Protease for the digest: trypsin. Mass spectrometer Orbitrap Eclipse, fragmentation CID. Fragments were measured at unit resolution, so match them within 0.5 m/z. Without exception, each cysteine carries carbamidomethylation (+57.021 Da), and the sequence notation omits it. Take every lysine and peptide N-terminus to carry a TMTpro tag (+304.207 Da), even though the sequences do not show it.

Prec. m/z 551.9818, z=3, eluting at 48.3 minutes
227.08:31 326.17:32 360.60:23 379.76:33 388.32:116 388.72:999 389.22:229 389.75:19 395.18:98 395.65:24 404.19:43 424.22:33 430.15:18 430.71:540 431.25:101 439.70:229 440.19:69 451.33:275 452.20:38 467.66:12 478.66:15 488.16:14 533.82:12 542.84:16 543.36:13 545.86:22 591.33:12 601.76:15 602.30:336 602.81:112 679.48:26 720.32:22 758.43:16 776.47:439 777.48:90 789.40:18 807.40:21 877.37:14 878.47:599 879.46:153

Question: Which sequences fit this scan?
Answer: GSAAESAPEVK - 0.99

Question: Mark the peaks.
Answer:
- 360.60: b(5)++
- 388.72: y(4)++
- 395.18: b(6)-H2O++
- 404.19: b(6)++
- 424.22: y(5)++
- 430.71: b(7)-H2O++
- 439.70: b(7)++
- 451.33: y(1)+
- 452.20: y(1)+ M+1
- 591.33: b(4)+
- 602.30: b(10)++
- 679.48: y(3)+
- 720.32: b(5)+
- 776.47: y(4)+
- 777.48: y(4)+ M+1
- 807.40: b(6)+
- 878.47: b(7)+
- 879.46: b(7)+ M+1